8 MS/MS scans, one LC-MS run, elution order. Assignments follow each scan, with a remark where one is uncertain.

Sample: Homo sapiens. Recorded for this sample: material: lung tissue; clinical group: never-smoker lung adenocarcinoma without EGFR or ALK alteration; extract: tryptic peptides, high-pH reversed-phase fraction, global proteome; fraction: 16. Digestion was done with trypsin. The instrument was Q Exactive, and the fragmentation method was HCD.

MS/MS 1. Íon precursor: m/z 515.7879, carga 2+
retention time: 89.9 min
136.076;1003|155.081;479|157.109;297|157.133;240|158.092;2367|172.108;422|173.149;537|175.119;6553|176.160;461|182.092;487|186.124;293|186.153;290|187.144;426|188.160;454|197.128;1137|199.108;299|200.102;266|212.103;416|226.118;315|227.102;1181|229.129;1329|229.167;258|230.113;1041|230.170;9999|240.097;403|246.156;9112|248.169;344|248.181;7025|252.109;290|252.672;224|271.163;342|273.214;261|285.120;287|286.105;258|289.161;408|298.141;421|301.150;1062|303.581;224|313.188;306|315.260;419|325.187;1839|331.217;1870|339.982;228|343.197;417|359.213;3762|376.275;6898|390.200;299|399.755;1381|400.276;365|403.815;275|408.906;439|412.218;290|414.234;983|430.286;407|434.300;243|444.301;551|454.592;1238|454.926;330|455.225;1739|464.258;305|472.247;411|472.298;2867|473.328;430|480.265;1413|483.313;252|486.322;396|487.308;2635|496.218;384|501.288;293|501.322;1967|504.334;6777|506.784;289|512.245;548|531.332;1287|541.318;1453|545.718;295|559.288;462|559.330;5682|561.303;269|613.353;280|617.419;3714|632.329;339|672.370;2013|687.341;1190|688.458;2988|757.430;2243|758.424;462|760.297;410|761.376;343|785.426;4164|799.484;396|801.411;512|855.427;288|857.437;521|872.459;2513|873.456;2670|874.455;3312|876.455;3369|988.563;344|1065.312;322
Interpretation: (+229.16)-ELSPEAR
Reliability: fairly confident
Error: -4.4 ppm
Backbone bonds with an ion: 5 of 6
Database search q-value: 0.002
Measured neutral mass: 1029.561 Da
Explained peaks: y1-H2O = 157.109, y1-NH3 = 158.092, y1 = 175.119, y2-NH3 = 229.129, whole tag = 230.170, y2 = 246.156, int(PEA) = 298.141, a1 = 331.217, b1 = 359.213, a2 = 444.301, y4-NH3 = 455.225, y4 = 472.247, b2 = 472.298, p-H2O++ = 506.784, a3 = 531.332, b3-H2O = 541.318, y5 = 559.288, b3 = 559.330, y6 = 672.370, a5 = 757.430, b5 = 785.426

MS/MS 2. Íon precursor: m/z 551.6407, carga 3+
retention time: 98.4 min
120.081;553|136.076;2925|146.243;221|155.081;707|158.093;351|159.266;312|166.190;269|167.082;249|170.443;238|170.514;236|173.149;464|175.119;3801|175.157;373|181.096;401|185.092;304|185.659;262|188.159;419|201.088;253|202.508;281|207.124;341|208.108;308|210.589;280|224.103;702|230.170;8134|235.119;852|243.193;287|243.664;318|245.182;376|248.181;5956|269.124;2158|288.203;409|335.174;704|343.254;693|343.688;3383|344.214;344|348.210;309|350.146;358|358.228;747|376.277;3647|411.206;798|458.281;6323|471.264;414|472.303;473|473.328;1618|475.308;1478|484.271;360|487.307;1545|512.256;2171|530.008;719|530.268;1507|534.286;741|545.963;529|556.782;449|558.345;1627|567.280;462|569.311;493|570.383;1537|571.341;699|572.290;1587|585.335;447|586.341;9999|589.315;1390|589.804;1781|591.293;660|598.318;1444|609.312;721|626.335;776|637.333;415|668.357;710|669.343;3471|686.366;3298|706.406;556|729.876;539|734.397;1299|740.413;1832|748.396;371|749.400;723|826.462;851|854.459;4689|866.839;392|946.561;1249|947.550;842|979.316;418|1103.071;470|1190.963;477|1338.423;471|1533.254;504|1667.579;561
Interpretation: (+229.16)-LDQPGNLPGSNRR
Reliability: confident
Error: +2.8 ppm
Backbone bonds with an ion: 8 of 12
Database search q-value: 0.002
Measured neutral mass: 1651.900 Da
Explained peaks: int(PG) = 155.081, y1-NH3 = 158.093, y1 = 175.119, whole tag = 230.170, int(PGN) = 269.124, y6-NH3++ = 335.174, b1 = 343.254, y6++ = 343.688, b2 = 458.281, int(PGSNR) = 512.256, y10++ = 534.286, p-NH3+++ = 545.963, a3 = 558.345, b3-NH3 = 569.311, y5-NH3 = 572.290, b3 = 586.341, y5 = 589.315, y11-NH3++ = 589.804, y11++ = 598.318, y6-H2O = 668.357, y6-NH3 = 669.343, y6 = 686.366, b5 = 740.413, a6 = 826.462, b6 = 854.459

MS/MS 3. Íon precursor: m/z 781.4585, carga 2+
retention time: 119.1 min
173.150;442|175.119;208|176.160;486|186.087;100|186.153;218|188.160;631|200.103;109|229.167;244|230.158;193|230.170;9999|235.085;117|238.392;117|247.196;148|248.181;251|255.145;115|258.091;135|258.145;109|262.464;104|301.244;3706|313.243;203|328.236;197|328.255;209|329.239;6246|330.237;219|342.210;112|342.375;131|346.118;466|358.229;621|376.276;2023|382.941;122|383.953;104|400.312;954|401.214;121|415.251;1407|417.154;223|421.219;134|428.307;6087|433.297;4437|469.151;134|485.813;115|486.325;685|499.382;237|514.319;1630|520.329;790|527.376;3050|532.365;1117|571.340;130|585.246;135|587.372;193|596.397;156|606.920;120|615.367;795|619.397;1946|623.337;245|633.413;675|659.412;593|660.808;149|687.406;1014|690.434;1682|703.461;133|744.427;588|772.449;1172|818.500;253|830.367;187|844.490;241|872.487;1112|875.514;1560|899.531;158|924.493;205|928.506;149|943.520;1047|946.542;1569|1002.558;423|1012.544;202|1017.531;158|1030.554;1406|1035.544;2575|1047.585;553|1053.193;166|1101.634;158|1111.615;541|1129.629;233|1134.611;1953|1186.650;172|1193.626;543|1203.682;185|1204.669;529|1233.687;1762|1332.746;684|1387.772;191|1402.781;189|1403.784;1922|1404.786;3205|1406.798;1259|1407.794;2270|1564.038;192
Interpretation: (+229.16)-VVVC(+57.02)GQASVGK(+229.16)
Reliability: confident
Error: -2.5 ppm
Backbone bonds with an ion: 10 of 10
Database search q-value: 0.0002
Measured neutral mass: 1560.902 Da
Explained peaks: int(GQ) = 186.087, int(QA) = 200.103, whole tag = 230.170, int(ASV) = 258.145, a1 = 301.244, b1 = 329.239, int(C(+57.02)GQ) = 346.118, y1 = 376.276, a2 = 400.312, int(C(+57.02)GQA) = 417.154, b2 = 428.307, y2 = 433.297, a3 = 499.382, b3 = 527.376, y3 = 532.365, y4 = 619.397, a4 = 659.412, b4 = 687.406, y5 = 690.434, b5 = 744.427, p-H2O++ = 772.449, y6 = 818.500, a6 = 844.490, b6 = 872.487, y7 = 875.514, b7 = 943.520, a8 = 1002.558, b8-H2O = 1012.544, y8-H2O = 1017.531, b8 = 1030.554, y8 = 1035.544, a9 = 1101.634, b9-H2O = 1111.615, b9 = 1129.629, y9 = 1134.611, b10 = 1186.650, y10 = 1233.687

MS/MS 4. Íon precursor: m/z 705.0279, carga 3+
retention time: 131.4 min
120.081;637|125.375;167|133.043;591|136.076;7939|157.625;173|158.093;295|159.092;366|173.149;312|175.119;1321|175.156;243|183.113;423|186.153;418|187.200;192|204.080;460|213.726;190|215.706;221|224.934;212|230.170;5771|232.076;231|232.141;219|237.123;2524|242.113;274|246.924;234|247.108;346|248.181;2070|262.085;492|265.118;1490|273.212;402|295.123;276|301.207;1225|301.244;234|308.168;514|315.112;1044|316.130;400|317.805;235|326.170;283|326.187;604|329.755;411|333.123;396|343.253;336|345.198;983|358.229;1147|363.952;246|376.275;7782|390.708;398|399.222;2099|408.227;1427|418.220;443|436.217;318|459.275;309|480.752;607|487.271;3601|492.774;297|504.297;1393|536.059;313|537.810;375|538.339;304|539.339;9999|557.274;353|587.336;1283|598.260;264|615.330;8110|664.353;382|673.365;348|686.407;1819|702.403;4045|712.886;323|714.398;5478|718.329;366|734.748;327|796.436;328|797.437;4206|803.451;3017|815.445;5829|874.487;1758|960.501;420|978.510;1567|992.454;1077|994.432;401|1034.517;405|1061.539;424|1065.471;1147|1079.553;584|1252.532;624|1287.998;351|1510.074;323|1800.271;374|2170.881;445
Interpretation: (+229.16)-AGEQVTYTC(+57.02)ATYYK(+229.16)
Reliability: confident
Error: +0.7 ppm
Backbone bonds with an ion: 13 of 13
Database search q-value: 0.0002
Measured neutral mass: 2112.062 Da
Explained peaks: imm C(cam) = 133.043, imm Y = 136.076, int(C(+57.02)A-CO) = 204.080, whole tag = 230.170, int(C(+57.02)A) = 232.076, int(TY-CO) = 237.123, int(TY-H2O) = 247.108, int(TC(+57.02)) = 262.085, int(TY) = 265.118, a1 = 273.212, b1 = 301.207, int(TC(+57.02)A-H2O) = 315.112, int(TC(+57.02)A) = 333.123, b2 = 358.229, y1 = 376.275, a3 = 459.275, b3 = 487.271, y2 = 539.339, a4 = 587.336, b4 = 615.330, a5 = 686.407, y3 = 702.403, b5 = 714.398, b6-H2O = 797.437, y4 = 803.451, b6 = 815.445, y5 = 874.487, b7-H2O = 960.501, b7 = 978.510, y6 = 1034.517, b8-H2O = 1061.539, b8 = 1079.553
Looks chimeric with: (+229.16)-DAFENGEWGR, charge 2, m/z 705.34; its peaks: y1 = 175.119, y2 = 232.141, y3 = 418.220, y6 = 718.329, b7 = 992.454, y8 = 994.432, y9 = 1065.471

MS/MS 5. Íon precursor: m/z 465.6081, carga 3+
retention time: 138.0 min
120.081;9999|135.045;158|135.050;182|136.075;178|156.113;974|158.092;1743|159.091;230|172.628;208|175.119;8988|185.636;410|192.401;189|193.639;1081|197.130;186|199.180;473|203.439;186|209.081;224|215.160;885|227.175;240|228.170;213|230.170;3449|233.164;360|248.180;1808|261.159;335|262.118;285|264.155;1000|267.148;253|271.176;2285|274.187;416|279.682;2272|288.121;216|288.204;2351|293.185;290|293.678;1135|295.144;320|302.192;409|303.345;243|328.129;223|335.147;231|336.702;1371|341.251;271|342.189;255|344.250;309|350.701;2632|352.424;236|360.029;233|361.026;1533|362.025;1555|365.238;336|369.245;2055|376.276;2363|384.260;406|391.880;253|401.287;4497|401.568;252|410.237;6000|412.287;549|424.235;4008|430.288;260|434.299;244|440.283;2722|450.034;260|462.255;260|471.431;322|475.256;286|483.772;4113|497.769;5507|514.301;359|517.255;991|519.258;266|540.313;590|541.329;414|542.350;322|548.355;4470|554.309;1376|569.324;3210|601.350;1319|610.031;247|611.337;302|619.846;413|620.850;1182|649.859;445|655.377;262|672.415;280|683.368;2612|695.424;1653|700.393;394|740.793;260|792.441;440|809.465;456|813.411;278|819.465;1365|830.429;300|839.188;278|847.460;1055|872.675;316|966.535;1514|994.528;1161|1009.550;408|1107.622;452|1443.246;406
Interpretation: (+229.16)-NQVFEFLIR
Reliability: tentative
Measured neutral mass: 1393.802 Da
Explained peaks: imm F = 120.081, y1-NH3 = 158.092, y1 = 175.119, whole tag = 230.170, y2-NH3 = 271.176, y2 = 288.204, y3-NH3 = 384.260, y3 = 401.287, y4 = 548.355, b3-NH3 = 554.309, b4-H2O = 700.393, b5-NH3 = 830.429, b5 = 847.460, b6 = 994.528, b7 = 1107.622

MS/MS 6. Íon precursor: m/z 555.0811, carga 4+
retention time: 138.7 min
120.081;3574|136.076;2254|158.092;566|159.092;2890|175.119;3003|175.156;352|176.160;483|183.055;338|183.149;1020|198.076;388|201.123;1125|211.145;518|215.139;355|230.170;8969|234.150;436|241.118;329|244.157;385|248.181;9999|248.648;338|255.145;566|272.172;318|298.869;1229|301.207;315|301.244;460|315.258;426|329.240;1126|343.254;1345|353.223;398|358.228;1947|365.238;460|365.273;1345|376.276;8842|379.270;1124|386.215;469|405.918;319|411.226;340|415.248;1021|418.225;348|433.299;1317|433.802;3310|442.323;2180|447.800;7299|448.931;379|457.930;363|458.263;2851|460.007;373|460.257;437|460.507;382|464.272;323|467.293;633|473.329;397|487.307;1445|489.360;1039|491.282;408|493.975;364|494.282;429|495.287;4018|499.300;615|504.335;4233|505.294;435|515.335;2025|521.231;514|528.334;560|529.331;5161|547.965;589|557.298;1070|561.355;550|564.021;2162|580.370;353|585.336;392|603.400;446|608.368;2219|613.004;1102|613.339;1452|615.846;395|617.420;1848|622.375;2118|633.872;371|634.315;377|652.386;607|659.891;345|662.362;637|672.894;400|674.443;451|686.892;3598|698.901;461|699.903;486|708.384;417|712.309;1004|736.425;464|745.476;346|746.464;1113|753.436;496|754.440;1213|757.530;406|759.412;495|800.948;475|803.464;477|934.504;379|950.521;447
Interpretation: (+229.16)-K(+229.16)GIHYWEVELQK(+229.16)
Reliability: confident
Error: +1.2 ppm
Backbone bonds with an ion: 9 of 11
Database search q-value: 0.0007
Measured neutral mass: 2216.295 Da
Explained peaks: imm Y = 136.076, imm W = 159.092, whole tag = 230.170, y2-NH3++ = 244.157, b4+++ = 298.869, b5+++ = 353.223, y1 = 376.276, b3++ = 379.270, b6+++ = 415.248, b4++ = 447.800, b7+++ = 458.263, y2-NH3 = 487.307, b8+++ = 491.282, y2 = 504.335, b5++ = 529.331, y3 = 617.420, b6++ = 622.375, y8++ = 662.362, b7++ = 686.892, b8++ = 736.425, y4 = 746.464, b3 = 757.530, b9++ = 800.948

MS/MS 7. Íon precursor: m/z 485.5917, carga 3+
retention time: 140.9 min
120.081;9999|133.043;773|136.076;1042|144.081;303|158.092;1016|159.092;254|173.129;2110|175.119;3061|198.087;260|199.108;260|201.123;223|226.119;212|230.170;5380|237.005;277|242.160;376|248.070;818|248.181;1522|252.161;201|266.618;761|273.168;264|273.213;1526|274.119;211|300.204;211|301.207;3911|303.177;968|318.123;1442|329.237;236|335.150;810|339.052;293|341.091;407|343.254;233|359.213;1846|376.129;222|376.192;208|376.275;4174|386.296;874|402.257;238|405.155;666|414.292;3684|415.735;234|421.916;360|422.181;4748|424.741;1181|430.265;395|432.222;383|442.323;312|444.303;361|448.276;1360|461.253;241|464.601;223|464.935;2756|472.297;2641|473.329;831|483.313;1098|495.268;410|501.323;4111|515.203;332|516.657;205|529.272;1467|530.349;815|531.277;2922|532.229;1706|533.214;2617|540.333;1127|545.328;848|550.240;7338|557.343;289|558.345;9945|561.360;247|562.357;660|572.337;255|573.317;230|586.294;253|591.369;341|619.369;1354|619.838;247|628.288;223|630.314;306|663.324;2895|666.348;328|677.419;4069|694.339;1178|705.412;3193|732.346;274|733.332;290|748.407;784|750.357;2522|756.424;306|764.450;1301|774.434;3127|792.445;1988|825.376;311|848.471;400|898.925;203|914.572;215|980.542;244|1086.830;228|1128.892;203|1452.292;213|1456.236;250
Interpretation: (+229.16)-ALSGFSLQSC(+57.02)R
Reliability: confident
Error: -1.2 ppm
Backbone bonds with an ion: 10 of 10
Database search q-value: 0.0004
Measured neutral mass: 1453.753 Da
Explained peaks: imm F = 120.081, imm C(cam) = 133.043, y1-NH3 = 158.092, int(LS-CO) = 173.129, y1 = 175.119, int(LS) = 201.123, whole tag = 230.170, int(SC(+57.02)) = 248.070, y4-H2O++ = 266.618, a1 = 273.213, b1 = 301.207, y2-NH3 = 318.123, y2 = 335.150, int(QSC(+57.02)) = 376.129, a2 = 386.296, y3-NH3 = 405.155, b2 = 414.292, y3 = 422.181, a3 = 473.329, b3-H2O = 483.313, b3 = 501.323, a4 = 530.349, y4-H2O = 532.229, y4-NH3 = 533.214, b4-H2O = 540.333, y4 = 550.240, b4 = 558.345, y5 = 663.324, a5 = 677.419, b5 = 705.412, y6-H2O = 732.346, y6-NH3 = 733.332, y6 = 750.357, a6 = 764.450, b6-H2O = 774.434, b6 = 792.445

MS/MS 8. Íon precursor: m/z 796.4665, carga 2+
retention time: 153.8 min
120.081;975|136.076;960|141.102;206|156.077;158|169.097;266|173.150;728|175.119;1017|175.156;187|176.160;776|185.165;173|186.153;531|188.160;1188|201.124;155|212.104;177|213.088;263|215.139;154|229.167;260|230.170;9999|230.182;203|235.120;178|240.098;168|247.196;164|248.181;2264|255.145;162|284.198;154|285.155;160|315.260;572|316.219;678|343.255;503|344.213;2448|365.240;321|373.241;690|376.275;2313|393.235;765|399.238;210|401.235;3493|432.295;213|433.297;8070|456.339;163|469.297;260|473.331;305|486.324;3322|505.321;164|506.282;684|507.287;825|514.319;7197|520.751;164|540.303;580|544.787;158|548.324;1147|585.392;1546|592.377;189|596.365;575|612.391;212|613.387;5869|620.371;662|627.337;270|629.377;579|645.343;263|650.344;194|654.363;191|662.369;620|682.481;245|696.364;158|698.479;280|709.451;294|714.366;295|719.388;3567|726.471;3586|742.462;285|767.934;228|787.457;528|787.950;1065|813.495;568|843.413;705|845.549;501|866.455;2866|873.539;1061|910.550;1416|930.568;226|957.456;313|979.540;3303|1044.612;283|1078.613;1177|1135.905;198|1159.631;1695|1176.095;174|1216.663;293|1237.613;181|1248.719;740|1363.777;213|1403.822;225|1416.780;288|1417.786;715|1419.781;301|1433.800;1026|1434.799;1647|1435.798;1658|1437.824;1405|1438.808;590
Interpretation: (+229.16)-NGLVLFGNDGK(+229.16)
Reliability: confident
Error: +3.1 ppm
Backbone bonds with an ion: 10 of 10
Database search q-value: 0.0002
Measured neutral mass: 1590.918 Da
Explained peaks: imm F = 120.081, whole tag = 230.170, a1 = 316.219, b1 = 344.213, a2 = 373.241, y1 = 376.275, b2 = 401.235, y2 = 433.297, a3 = 486.324, b3 = 514.319, y3 = 548.324, a4 = 585.392, b4-NH3 = 596.365, b4 = 613.387, y4-NH3 = 645.343, y4 = 662.369, a5 = 698.479, b5-NH3 = 709.451, y5 = 719.388, b5 = 726.471, p-H2O++ = 787.457, p-NH3++ = 787.950, a6 = 845.549, y6 = 866.455, b6 = 873.539, b7 = 930.568, y7 = 979.540, b8 = 1044.612, y8 = 1078.613, b9 = 1159.631, b10 = 1216.663, y10 = 1248.719